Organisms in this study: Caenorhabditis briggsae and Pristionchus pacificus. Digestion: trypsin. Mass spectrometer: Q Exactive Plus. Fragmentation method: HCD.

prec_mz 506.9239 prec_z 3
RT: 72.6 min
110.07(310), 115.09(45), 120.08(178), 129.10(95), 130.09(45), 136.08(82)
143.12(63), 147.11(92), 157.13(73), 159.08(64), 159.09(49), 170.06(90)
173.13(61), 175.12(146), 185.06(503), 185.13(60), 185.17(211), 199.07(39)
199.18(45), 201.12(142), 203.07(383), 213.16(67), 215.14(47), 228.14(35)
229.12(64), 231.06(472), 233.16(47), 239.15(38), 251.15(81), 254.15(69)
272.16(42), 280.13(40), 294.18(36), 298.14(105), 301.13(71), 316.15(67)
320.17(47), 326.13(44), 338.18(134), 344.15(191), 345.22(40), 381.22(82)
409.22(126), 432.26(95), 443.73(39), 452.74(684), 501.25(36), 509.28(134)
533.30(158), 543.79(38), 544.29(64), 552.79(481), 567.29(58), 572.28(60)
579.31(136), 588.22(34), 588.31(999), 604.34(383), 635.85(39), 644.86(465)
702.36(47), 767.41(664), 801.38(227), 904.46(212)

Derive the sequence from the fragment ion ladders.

Precursor neutral mass is 1517.750 Da (m/z 506.9239, charge state 3+).

y ladder (C-terminus first), start = water + proton (19.018):
y1 175.12: +156.10 = R
y3 345.22: +170.10 = tentatively A + V, or G + L/I, order unknown
y4 432.26: +87.04 = S
y5 533.30: +101.04 = T
y6 604.34: +71.04 = A
y7 767.41: +163.07 = Y
y8 904.46: +137.05 = H
Taking the last y ion from MH+ leaves 614.30 = a stretch that the mass alone does not identify

b series, read from the N-terminus, beginning at a proton (1.007):
b2 231.06: +230.05 = a gap consistent with D + D
b3 344.15: +113.09 = L/I

The complement of y 904.46 lies 271.15 from b 344.15: a stretch that the mass alone does not identify

From these steps alone: {230.05}L{271.15}HYATS{170.10}R. L is written for L/I.

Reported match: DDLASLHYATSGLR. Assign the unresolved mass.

DD weighs 230.054, for the gap of 230.05.
ASL weighs 271.153, for the gap of 271.15.
GL weighs 170.106, for the gap of 170.10.
Peptide mass: 1517.747 Da (calculated).

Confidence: very strong
Peak identities:
110.07  Imm-H
136.08  Imm-Y
157.13  internal-LA-CO
159.08  internal-AS
173.13  internal-SL-CO
175.12  y1
185.13  internal-LA
201.12  internal-SL
203.07  a2
229.12  internal-DL
231.06  b2
251.15  internal-LH
254.15  internal-LAS-H2O
272.16  internal-LAS
301.13  internal-HY
316.15  a3
320.17  internal-SLH-H2O
326.13  b3-H2O
338.18  internal-SLH
344.15  b3
345.22  y3
409.22  internal-ASLH
432.26  y4
443.73  y8-H2O++
452.74  y8++
501.25  parent-NH3+++
509.28  y9++
533.30  y5
543.79  y10-H2O++
552.79  y10++
579.31  y11-H2O++
588.31  y11++
604.34  y6
635.85  y12-H2O++
644.86  y12++
702.36  y13++
767.41  y7
904.46  y8